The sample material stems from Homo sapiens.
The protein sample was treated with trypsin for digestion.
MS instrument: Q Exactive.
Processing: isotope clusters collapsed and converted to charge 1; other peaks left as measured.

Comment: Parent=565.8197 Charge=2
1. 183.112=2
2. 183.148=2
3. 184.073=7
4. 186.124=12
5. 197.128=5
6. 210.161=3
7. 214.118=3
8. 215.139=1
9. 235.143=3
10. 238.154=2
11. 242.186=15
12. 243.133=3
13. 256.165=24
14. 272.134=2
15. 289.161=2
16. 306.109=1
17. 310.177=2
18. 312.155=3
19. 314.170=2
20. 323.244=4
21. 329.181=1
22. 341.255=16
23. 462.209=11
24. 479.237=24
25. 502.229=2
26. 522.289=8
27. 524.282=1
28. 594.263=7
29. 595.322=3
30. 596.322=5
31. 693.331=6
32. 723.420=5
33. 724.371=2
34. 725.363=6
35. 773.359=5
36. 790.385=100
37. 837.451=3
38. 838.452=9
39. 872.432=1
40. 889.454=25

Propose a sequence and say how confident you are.
1) IKVPVDW(+3.99)NR, probability 90%

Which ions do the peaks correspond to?
y2 = 289.161 | y3 = 479.237 | y4 = 594.263 | y5 = 693.331 | y6 = 790.385 | y7 = 889.454 | b2 = 242.186 | b3 = 341.255 | y2-NH3 = 272.134 | y3-NH3 = 462.209 | y6-NH3 = 773.359 | y7-NH3 = 872.432 | b3-H2O = 323.244 | int VP = 197.128 | int DW(+3.99) = 306.109 | int PVD = 312.155 | int PVDW(+3.99) = 502.229

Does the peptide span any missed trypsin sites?
Missed cleavage count: 1; located after K2.